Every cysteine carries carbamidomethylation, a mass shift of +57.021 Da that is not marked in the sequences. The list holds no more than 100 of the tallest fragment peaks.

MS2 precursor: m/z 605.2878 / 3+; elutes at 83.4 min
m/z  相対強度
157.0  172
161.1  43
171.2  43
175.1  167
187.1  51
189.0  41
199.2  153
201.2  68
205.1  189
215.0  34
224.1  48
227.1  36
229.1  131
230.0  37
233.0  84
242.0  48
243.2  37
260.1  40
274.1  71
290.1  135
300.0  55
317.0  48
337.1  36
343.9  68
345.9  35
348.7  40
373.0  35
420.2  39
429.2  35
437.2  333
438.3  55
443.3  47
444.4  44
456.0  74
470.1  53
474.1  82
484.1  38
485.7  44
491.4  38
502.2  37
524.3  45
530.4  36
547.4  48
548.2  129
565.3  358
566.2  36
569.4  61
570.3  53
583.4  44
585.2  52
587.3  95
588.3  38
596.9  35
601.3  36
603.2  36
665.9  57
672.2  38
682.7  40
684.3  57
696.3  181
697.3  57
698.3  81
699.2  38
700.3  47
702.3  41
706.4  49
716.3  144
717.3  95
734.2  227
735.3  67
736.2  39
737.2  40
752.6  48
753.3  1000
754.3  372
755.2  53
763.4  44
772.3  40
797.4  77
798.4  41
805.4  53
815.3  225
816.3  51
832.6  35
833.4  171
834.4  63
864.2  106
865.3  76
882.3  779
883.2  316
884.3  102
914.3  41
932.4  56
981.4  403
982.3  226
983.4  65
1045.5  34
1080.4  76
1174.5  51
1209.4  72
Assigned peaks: {"y1 +R": 175.1, "y3 +FD": 437.2, "y4 +Q": 565.3, "y5 +M": 696.3, "y6 +G": 753.3, "y7 +E": 882.3, "y8 +V": 981.4, "y10 +EV": 1209.4, "b2 +TM": 233.0, "b7": 734.2, "b8 +V": 833.4, "b9 +V": 932.4, "y1-H2O": 157.0, "y3-NH3": 420.2, "y4-NH3": 548.2, "y7-H2O": 864.2, "b5-H2O": 474.1, "b6-H2O": 587.3, "b7-H2O": 716.3, "b8-H2O": 815.3, "a2": 205.1, "y2 or b3": 290.1, "y3 iso1": 438.3, "y4 iso1": 566.2, "b6-H2O iso1": 588.3, "y5 iso1": 697.3, "y6 iso1": 754.3, "b8-H2O iso1": 816.3, "b8 iso1": 834.4, "y7 iso1": 883.2, "y8 iso1": 982.3}
Assignment: TMGTTLEVVEGMQFDR (almost certain)
PTMs: none
Chemical formula: C76H124N20O27S2
Mass error: +1.6 ppm
Backbone bonds with an ion: 10 of 15
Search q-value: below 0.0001
Measured neutral mass: 1812.842 Da

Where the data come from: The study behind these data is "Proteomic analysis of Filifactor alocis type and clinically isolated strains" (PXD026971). Organism(s): Filifactor alocis. The study compares the whole proteomes of a Filifactor alocis reference strain and nine clinical oral isolates by label-free quantification, in triplicate cultures per strain. Strains carrying the RTX toxin gene ftxA are compared with strains lacking it. Conditions of this sample: material: cells; medium: fastidious anaerobe agar; time: 3 days; extract: tryptic digest (PreOmics iST). Digest: trypsin. How were the spectra acquired? On Orbitrap Fusion, using HCD. Fragment tolerance: 0.5 m/z.